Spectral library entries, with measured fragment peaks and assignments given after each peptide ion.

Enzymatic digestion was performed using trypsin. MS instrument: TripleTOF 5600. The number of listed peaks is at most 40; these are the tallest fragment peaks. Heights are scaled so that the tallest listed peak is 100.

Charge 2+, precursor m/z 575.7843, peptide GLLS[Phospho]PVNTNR
110.074	7	?
130.063	6	?
143.120	36	a2
167.082	21	?
169.136	8	?
171.114	13	b2
175.120	9	y1
195.076	18	?
216.095	6	?
240.141	8	?
255.120	6	?
266.150	13	?
284.201	9	b3
289.163	8	y2
353.224	15	b4-H3PO4
354.235	7	?
390.213	19	y3
442.282	9	?
470.212	10	?
487.229	16	y4-NH3
504.255	61	y4
567.289	8	?
603.318	35	y5
613.312	7	?
614.296	10	?
683.353	7	y6-NH3
700.374	100	y6
751.383	9	?
769.403	32	y7-H3PO4
769.407	19	?
787.399	6	?
797.387	54	?
849.367	6	y7-H2O
867.365	23	y7
882.472	37	y8-H3PO4
882.493	44	?
980.462	13	y8
1035.567	9	?
1052.593	65	?
1150.574	41	precursor
Conf.: 0.99

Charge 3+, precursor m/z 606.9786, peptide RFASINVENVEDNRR
112.088	2	immonium R-NH3
175.121	3	y1
259.156	6	?
272.143	2	?
280.651	1	y4^2
287.151	2	b2-NH3
289.163	2	?
375.215	1	b3
385.233	2	?
417.223	2	?
428.236	3	y3-NH3
434.251	2	a4
444.236	2	b4-H2O
445.228	2	b4-NH3
445.269	4	y3
462.246	9	b4
530.313	2	?
543.261	2	y4-NH3
547.336	5	a5
575.331	7	b5
629.301	1	?
644.356	2	?
661.378	3	a6
672.326	6	?
689.370	19	b6
743.418	2	?
760.445	5	a7
771.388	2	y6-NH3
788.441	4	b7
823.409	1	y14-NH3^2
885.422	2	y7-NH3
889.494	2	a8
902.448	3	y7
917.474	5	b8
1014.472	3	y8-NH3
1031.530	3	b9
1374.659	4	b12
1662.825	4	y14
1801.904	4	?
1818.924	100	precursor
Conf.: 0.99

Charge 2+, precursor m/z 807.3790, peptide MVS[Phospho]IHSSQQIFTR
110.072	2	immonium H
155.122	2	?
175.123	1	?
231.119	1	b2
254.197	2	?
276.171	2	y2
300.137	5	b3-H3PO4
301.147	2	?
302.168	2	?
320.182	5	?
385.226	8	?
398.116	2	b3
413.225	4	b4-H3PO4
423.239	5	y3
522.292	4	?
536.326	3	y4
543.271	2	y9-H2O^2
550.284	5	b5-H3PO4
608.840	2	?
609.320	2	?
634.834	3	?
664.373	4	y5
759.386	3	?
792.428	3	y6
879.468	8	y7
948.489	3	y8-H2O
966.501	22	y8
980.453	2	b9-H3PO4
1085.519	3	?
1103.556	18	y9
1103.569	4	?
1216.620	2	y10
1216.686	3	?
1285.644	1	?
1285.670	7	y11-H3PO4
1497.767	7	?
1515.778	48	?
1595.764	3	?
1613.754	100	precursor
2169.007	3	?
Conf.: 0.99